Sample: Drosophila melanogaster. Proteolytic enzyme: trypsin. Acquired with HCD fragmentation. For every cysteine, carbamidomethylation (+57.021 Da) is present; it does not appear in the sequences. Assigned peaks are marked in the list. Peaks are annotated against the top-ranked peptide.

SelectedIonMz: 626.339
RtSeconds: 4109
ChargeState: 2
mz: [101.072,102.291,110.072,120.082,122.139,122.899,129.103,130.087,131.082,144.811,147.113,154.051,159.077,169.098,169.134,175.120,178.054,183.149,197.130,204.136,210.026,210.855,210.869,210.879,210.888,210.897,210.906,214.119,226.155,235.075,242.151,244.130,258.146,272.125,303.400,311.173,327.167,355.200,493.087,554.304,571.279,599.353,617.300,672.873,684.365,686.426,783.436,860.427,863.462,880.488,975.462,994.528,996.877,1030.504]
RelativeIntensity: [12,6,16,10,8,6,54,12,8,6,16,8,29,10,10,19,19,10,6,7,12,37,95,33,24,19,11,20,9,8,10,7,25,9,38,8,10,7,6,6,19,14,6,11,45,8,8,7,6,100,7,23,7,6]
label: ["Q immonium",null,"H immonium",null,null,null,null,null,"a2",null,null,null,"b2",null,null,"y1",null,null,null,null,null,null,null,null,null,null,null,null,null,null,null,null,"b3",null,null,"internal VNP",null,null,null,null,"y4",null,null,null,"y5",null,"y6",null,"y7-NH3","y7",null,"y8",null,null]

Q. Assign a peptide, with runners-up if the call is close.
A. SAVNPVLMQHR [99%]

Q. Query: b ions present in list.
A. b2 and b3.